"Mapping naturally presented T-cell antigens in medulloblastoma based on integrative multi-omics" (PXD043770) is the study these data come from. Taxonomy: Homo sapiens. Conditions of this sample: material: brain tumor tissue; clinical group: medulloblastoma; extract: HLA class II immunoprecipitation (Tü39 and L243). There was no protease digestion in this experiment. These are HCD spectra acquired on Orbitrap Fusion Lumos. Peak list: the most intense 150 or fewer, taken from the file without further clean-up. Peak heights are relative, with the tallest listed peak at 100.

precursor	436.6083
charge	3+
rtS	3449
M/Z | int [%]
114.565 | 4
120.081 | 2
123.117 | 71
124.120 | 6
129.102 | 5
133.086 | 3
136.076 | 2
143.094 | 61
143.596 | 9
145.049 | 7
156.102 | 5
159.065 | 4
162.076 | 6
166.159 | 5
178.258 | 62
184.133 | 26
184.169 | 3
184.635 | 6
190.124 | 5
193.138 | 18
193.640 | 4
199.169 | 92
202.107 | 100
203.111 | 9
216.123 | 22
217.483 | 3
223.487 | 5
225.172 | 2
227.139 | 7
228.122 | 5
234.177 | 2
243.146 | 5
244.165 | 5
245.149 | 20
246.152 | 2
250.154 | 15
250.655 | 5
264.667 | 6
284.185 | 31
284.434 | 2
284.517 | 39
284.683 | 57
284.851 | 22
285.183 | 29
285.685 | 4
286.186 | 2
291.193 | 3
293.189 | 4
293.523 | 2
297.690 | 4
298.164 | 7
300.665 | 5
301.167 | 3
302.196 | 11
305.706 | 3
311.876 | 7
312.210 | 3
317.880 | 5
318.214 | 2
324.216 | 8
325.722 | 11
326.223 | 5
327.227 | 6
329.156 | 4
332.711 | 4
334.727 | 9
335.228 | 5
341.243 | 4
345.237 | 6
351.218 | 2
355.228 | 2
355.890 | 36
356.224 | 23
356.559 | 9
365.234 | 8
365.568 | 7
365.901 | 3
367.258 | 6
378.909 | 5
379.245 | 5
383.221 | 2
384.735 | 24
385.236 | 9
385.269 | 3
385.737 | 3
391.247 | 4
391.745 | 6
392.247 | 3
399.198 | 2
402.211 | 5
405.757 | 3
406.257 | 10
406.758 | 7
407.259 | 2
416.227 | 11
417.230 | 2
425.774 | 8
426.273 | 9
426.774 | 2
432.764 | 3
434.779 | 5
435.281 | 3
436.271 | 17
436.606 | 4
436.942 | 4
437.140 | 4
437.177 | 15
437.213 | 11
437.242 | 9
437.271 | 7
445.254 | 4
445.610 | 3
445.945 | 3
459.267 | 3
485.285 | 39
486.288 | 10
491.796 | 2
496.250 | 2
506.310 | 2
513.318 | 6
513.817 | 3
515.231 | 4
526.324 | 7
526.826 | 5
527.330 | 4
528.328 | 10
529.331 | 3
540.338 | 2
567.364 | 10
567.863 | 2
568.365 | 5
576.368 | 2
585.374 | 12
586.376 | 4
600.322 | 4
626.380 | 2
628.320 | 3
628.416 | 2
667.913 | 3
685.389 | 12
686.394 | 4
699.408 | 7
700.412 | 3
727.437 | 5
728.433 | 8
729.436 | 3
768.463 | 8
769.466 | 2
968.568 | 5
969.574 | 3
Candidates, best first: no reliable match